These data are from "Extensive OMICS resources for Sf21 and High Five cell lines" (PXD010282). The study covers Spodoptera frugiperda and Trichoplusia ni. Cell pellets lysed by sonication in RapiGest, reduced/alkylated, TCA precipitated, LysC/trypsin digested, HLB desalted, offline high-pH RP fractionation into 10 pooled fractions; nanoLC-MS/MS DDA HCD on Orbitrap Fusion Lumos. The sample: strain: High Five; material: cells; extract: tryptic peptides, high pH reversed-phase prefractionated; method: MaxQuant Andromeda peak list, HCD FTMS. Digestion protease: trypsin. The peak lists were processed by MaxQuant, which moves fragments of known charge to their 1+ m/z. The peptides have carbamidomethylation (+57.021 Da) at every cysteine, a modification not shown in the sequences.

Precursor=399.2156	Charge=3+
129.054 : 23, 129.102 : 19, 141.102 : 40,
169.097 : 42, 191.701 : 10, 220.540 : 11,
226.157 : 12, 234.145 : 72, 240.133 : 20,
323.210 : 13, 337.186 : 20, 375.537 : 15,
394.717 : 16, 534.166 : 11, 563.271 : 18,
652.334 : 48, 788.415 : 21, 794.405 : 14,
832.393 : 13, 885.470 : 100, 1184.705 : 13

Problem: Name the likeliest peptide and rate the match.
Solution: APAAPPKVDDSK (99%)

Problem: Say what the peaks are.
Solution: 885.470 -> y8, 234.145 -> y2, 652.334 -> int(PPKVDD), 169.097 -> b2, 141.102 -> a2, 788.415 -> y7, 337.186 -> int(PAAP), 240.133 -> b3, 129.102 -> y1-18, 563.271 -> y5, 375.537 -> y11^3+, 323.210 -> int(PPK), 226.157 -> int(PK)